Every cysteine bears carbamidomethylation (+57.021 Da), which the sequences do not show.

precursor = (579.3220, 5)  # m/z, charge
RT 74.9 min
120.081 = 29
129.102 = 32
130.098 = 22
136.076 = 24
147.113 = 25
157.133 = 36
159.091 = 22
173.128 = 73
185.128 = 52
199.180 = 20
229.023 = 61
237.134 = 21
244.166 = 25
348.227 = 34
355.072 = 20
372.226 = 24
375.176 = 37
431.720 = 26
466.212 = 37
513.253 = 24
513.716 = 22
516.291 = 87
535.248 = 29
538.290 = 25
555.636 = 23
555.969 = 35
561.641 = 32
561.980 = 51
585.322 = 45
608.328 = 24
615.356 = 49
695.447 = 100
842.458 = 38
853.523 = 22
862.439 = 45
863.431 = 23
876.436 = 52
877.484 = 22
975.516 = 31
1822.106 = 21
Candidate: RGDHPWIPKPVQISAASQASAPILGAPK, probability 90%
Modified residues: none | Elemental formula: C131H210N38O36 | Monoisotopic mass: 2891.5770 Da | Error: -1.2 ppm | Bonds covered: 10 of 27 | Source protein: Microtubule-associated protein 6 (MAP6, Q96JE9) | Neutral mass: 2891.574 Da
Ions assigned:
120.081 = 29 <unknown>
129.102 = 32 <y1-H2O>
130.098 = 22 <unknown>
136.076 = 24 <unknown>
147.113 = 25 <y1>
157.133 = 36 <unknown>
159.091 = 22 <W immonium>
173.128 = 73 <unknown>
185.128 = 52 <unknown>
199.180 = 20 <unknown>
229.023 = 61 <unknown>
237.134 = 21 <unknown>
244.166 = 25 <y2>
348.227 = 34 <y7²⁺>
355.072 = 20 <unknown>
372.226 = 24 <y4>
375.176 = 37 <b6²⁺>
431.720 = 26 <b7²⁺>
466.212 = 37 <b4>
513.253 = 24 <unknown>
513.716 = 22 <unknown>
516.291 = 87 <unknown>
535.248 = 29 <unknown>
538.290 = 25 <unknown>
555.636 = 23 <unknown>
555.969 = 35 <unknown>
561.641 = 32 <b15³⁺>
561.980 = 51 <b15³⁺ 13C>
585.322 = 45 <b16³⁺>
608.328 = 24 <unknown>
615.356 = 49 <unknown>
695.447 = 100 <y7>
842.458 = 38 <unknown>
853.523 = 22 <y9>
862.439 = 45 <b7>
863.431 = 23 <unknown>
876.436 = 52 <unknown>
877.484 = 22 <b16²⁺>
975.516 = 31 <unknown>
1822.106 = 21 <unknown>

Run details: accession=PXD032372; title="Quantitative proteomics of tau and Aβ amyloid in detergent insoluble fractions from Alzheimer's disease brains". The biological source of the sample is Homo sapiens. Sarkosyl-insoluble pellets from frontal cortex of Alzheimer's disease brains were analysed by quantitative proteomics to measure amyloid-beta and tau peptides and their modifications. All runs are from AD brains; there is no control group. The sample: material: frontal cortex; clinical group: Alzheimer's disease. Digest: trypsin. The peptide ions were fragmented by HCD; the mass spectrometer was Orbitrap Eclipse.